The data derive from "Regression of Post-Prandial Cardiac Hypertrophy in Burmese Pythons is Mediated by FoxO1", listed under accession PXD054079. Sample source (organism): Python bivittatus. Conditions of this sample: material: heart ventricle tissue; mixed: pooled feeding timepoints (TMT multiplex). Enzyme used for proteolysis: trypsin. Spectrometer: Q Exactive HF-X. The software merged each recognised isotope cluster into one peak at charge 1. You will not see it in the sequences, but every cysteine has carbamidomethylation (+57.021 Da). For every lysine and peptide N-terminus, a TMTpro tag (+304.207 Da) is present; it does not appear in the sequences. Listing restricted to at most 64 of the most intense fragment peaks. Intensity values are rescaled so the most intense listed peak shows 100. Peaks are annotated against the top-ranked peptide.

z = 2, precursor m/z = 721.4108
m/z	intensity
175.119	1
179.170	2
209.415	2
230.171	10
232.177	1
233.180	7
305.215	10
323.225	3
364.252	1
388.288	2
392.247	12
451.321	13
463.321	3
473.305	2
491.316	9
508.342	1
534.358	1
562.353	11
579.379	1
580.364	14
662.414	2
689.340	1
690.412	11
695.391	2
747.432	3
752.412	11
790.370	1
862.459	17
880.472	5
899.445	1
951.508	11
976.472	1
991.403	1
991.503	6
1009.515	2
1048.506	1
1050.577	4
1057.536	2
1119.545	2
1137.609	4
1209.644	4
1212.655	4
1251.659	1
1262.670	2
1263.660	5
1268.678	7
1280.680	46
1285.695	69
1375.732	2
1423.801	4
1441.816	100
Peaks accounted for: 451.321: y1; 580.364: y2; 695.391: y3; 752.412: y4; 880.472: y5; 951.508: y6; 1050.577: y7; 392.247: b1; 491.316: b2; 562.353: b3; 690.412: b4; 747.432: b5; 862.459: b6; 991.503: b7; 473.305: b2-H2O; 364.252: a1; 463.321: a2; 534.358: a3; 662.414: a4; 1441.816: precursor; 305.215: tag ion
Best match: SVAQGDEK (99%)
Monoisotopic mass: 1440.8070 Da
Precursor error: +0.1 ppm
Backbone bonds with an ion: 7 of 7
Taxon: Python bivittatus